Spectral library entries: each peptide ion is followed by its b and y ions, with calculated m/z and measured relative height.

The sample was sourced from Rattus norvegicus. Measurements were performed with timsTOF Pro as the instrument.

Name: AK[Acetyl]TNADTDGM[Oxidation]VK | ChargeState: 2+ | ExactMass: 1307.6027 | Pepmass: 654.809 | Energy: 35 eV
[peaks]
242.150:37 "b2", 246.181:5 "y2", 343.198:24 "b3"
393.217:4 "y3", 450.238:22 "y4", 457.241:16 "b4"
528.278:20 "b5", 565.265:12 "y5", 643.305:9 "b6"
666.313:27 "y6", 744.352:4 "b7", 781.340:52 "y7"
852.377:43 "y8", 859.379:3 "b8", 916.401:3 "b9"
966.420:59 "y9", 1063.436:2 "b10", 1067.467:100 "y10"
1162.505:3 "b11", 1237.573:1 "y11"
$$$$

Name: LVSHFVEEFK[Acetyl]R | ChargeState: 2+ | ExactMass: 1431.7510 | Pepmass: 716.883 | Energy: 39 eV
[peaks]
345.224:49 "y2", 437.251:16 "b4", 492.293:29 "y3"
584.319:15 "b5", 621.336:46 "y4", 683.388:43 "b6"
750.378:46 "y5", 812.430:29 "b7", 849.446:58 "y6"
941.473:11 "b8", 996.515:100 "y7", 1088.541:8 "b9"
1133.574:18 "y8", 1220.606:18 "y9"
$$$$

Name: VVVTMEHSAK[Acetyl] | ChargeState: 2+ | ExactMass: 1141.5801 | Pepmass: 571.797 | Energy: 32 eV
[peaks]
260.160:57 "y2", 347.193:83 "y3", 484.251:63 "y4"
530.301:28 "b5", 613.294:28 "y5", 659.343:76 "b6"
744.334:83 "y6", 845.382:100 "y7", 883.434:45 "b8"
944.451:50 "y8", 954.471:14 "b9", 1043.519:19 "y9"
$$$$

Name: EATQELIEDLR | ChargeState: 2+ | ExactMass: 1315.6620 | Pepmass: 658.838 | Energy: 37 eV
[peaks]
532.273:96 "y4", 645.357:67 "y5", 672.320:48 "b6"
758.441:88 "y6", 785.404:38 "b7", 887.483:69 "y7"
1015.542:100 "y8", 1116.589:46 "y9"
$$$$

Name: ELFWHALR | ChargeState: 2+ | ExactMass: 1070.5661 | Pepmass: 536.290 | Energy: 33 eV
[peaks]
359.240:79 "y3", 390.202:86 "b3", 496.299:81 "y4"
576.282:100 "b4", 682.378:47 "y5", 713.341:49 "b5"
784.378:34 "b6", 829.447:88 "y6"
$$$$